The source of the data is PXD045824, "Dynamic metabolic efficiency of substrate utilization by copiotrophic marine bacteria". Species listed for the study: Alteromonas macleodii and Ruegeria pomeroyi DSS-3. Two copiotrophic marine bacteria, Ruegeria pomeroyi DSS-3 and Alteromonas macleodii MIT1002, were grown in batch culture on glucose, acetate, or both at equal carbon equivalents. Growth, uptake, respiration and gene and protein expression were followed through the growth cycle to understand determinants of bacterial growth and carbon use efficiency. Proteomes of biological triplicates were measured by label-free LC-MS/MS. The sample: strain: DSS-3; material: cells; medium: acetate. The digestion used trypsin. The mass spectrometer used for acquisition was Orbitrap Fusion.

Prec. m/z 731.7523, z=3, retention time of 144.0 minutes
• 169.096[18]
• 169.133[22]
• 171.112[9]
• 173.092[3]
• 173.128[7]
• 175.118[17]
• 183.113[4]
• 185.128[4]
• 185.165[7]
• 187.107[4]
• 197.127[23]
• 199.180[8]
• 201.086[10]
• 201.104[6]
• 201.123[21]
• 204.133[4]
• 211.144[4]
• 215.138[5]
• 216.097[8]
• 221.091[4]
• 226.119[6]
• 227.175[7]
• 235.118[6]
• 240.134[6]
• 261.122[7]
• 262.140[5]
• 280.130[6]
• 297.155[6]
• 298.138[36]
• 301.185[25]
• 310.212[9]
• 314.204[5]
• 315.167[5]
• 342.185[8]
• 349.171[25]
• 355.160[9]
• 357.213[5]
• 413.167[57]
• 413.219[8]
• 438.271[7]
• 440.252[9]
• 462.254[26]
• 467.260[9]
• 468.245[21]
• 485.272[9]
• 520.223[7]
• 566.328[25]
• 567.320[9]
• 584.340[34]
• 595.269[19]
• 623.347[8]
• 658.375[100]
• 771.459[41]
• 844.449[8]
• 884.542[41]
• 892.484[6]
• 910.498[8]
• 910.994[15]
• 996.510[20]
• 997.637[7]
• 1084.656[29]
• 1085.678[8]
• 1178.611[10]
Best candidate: QSVGLVPAEDLSLLLPVLSDK (confident)
Mods: none
Formula: C99H169N23O32
Calculated mass: 2192.2304 Da
Share of listed intensity explained: 76%
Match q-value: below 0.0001
Neutral mass: 2192.235 Da
Assigned peaks: 169.096 [PA internal], 169.133 [VP-CO internal], 171.112 [GL internal], 173.092 [AE-CO internal], 173.128 [LS-CO internal], 183.113 [LS-H2O internal], 187.107 [SV internal], 197.127 [VP internal], 199.180 [LL-CO internal], 201.086 [AE internal], 201.123 [LS internal], 211.144 [LP internal], 216.097 [b2], 227.175 [LL internal], 262.140 [y2], 297.155 [b3-H2O], 298.138 [b3-NH3], 310.212 [LVP internal], 314.204 [LSL internal], 315.167 [b3], 349.171 [y3], 355.160 [b4-NH3], 357.213 [SVGL internal], 413.167 [PAED internal], 462.254 [y4], 467.260 [b5-H2O], 468.245 [b5-NH3], 485.272 [b5], 566.328 [b6-H2O], 567.320 [b6-NH3], 584.340 [b6], 658.375 [y6], 771.459 [y7], 884.542 [y8], 996.510 [b10], 997.637 [y9], 1084.656 [y10], 1178.611 [b12-H2O]